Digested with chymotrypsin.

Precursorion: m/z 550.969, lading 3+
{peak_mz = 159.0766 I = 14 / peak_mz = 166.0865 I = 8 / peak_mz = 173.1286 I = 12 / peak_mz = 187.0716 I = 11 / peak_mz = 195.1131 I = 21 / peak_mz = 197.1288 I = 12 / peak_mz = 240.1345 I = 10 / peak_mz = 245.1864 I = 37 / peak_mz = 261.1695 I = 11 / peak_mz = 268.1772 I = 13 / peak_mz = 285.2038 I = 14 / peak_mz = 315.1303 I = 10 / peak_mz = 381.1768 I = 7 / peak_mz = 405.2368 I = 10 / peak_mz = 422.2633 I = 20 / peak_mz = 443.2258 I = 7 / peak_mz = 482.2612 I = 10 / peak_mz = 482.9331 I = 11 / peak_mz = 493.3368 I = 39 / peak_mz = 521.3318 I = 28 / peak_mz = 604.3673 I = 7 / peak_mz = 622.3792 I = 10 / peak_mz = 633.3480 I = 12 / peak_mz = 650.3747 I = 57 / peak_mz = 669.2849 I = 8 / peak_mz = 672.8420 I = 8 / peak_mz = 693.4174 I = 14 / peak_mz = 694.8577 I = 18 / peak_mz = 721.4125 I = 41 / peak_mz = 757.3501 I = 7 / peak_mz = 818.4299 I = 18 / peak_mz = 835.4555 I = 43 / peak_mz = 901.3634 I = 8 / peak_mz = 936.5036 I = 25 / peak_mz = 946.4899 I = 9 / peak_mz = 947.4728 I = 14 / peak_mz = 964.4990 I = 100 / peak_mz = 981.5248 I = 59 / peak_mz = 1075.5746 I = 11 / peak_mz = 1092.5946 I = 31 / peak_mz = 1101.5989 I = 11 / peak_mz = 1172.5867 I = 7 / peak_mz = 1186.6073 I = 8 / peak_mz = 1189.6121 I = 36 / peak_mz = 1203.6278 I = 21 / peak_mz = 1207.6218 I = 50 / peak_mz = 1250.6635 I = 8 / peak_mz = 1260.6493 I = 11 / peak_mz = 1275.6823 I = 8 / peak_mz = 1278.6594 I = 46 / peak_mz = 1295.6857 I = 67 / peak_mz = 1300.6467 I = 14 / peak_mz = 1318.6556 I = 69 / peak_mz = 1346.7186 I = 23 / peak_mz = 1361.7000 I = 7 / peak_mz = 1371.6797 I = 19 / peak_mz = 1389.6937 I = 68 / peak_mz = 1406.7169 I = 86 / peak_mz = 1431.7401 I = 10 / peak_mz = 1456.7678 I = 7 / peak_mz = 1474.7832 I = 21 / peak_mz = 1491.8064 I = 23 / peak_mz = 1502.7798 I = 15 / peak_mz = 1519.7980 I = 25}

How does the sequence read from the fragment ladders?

For precursor m/z 550.969 and charge 3+: neutral mass 1649.885 Da.

b series, read from the N-terminus, starting from a proton (1.007):
b2 285.2038: +284.1965 = a gap that could be K + R
b3 422.2633: +137.0595 = H
b4 521.3318: +99.0685 = V
b5 650.3747: +129.0429 = E
b6 721.4125: +71.0378 = A
b7 835.4555: +114.0430 = N
b8 964.4990: +129.0435 = E
b9 1092.5946: +128.0956 = K
b10 1207.6218: +115.0272 = D
b11 1278.6594: +71.0376 = A
b12 1406.7169: +128.0575 = Q
b13 1519.7980: +113.0811 = L/I
Last b ion to MH+ minus water: 113.08 = L/I

These steps get as far as <284.1965>HVEANEKDAQLL, leaving the gaps open. Any L could be I.

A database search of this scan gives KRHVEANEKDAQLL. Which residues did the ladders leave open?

Gap 284.1965 -> KR (284.196)
Peptide mass: 1649.885 Da (calculated).

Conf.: 99%
Peak labels:
  159.08 DA-CO internal
  187.07 DA internal
  245.19 y2
  261.17 b4^2
  268.18 b2-NH3
  285.20 b2
  315.13 EAN internal
  405.24 b3-NH3
  422.26 b3
  443.23 ANEK internal
  493.34 a4
  521.33 b4
  622.38 a5
  633.35 b5-NH3
  650.37 b5
  693.42 a6
  694.86 b12-H2O^2
  721.41 b6
  818.43 b7-NH3
  835.46 b7
  936.50 a8
  946.49 b8-H2O
  947.47 b8-NH3
  964.50 b8
  1075.57 b9-NH3
  1092.59 b9
  1189.61 b10-H2O
  1207.62 b10
  1250.66 a11
  1260.65 b11-H2O
  1278.66 b11
  1389.69 b12-NH3
  1406.72 b12
  1491.81 a13
  1502.78 b13-NH3
  1519.80 b13